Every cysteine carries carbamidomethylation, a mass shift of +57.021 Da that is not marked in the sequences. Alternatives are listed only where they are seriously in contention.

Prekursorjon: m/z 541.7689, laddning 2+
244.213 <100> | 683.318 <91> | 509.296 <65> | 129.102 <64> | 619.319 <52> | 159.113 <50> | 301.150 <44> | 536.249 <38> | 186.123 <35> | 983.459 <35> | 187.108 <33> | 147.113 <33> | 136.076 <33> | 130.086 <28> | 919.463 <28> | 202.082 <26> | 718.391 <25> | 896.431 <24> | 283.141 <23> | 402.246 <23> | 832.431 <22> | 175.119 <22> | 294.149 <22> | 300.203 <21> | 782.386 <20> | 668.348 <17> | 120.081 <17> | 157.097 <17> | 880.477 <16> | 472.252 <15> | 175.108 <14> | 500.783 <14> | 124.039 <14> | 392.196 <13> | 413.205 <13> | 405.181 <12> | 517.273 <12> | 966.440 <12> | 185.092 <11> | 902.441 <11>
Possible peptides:
1. VSNVFNQM[Oxidation]K	very strong, 99%
Modified residues: oxidation on M8; Calculated monoisotopic mass: 1081.5226 Da; Matched intensity: 61%; Bonds covered: 7 of 8; From protein: Pep3/Vps18 beta-propeller domain-containing protein (EHI_040650, C4M5P4); Species: Entamoeba histolytica; Observed mass: 1081.523 Da; Order taken from the database: N6-Q7
Fragment ions: 683.318 is y5, 129.102 is y1-H2O, 619.319 is y5-CH4SO, 159.113 is a2, 301.150 is b3, 536.249 is y4, 983.459 is y8, 187.108 is b2, 147.113 is y1, 130.086 is y1-NH3, 919.463 is y8-CH4SO, 202.082 is int SN, 718.391 is y6-CH4SO, 896.431 is y7, 283.141 is b3-H2O, 832.431 is y7-CH4SO, 294.149 is y2, 782.386 is y6, 120.081 is Imm-F, 472.252 is y4-CH4SO, 405.181 is y3-NH3, 966.440 is y8-NH3

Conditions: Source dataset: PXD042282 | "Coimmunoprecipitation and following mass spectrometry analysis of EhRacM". The sample originates from Entamoeba histolytica HM-1:IMSS. Sample conditions: strain: HM-1:IMSS; material: trophozoites; genotype: HA-EhRacM overexpression; treatment: DSP crosslinking; medium: BIS medium; extract: anti-HA co-immunoprecipitation eluate. Enzyme: trypsin. Instrument = Orbitrap Fusion Lumos.